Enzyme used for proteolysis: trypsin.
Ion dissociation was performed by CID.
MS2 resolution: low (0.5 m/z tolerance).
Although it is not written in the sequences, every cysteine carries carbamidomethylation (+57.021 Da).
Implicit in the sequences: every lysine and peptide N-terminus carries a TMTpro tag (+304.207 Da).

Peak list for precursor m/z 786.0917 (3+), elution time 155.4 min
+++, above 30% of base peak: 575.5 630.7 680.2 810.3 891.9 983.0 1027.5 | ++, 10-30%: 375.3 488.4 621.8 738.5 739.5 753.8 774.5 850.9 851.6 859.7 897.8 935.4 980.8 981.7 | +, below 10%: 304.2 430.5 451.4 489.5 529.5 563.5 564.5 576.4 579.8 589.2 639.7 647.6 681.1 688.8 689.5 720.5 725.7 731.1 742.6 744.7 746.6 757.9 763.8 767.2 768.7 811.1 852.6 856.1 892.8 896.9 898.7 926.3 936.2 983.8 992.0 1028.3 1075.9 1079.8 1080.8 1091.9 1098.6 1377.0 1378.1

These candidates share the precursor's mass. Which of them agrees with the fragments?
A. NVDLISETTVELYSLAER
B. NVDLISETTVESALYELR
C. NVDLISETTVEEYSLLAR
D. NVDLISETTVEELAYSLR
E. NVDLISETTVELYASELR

Answer: A (NVDLISETTVELYSLAER). For the b and y ions, the match counts are 12 for A, 7 for B, 7 for C, 8 for D and 9 for E.

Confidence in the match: high, 99%
Annotation: 304.2 y2 | 375.3 y3 | 488.4 y4 | 489.5 y4+i | 575.5 y5 | 576.4 y5+i | 630.7 b9-18^2 | 639.7 b9^2 | 680.2 b10-18^2 | 720.5 y6-18 | 738.5 y6 | 739.5 y6+i | 744.7 b11-18^2 | 746.6 b4 | 753.8 b11^2 | 810.3 b12^2 | 851.6 y7 | 852.6 y7+i | 859.7 b5 | 891.9 b13^2 | 926.3 b14-18^2 | 935.4 b14^2 | 980.8 y8 | 981.7 y8+i | 983.0 b15-18^2 | 1027.5 b16^2 | 1079.8 y9 | 1080.8 y9+i | 1091.9 b17^2 | 1377.0 b10 | 1378.1 b10+i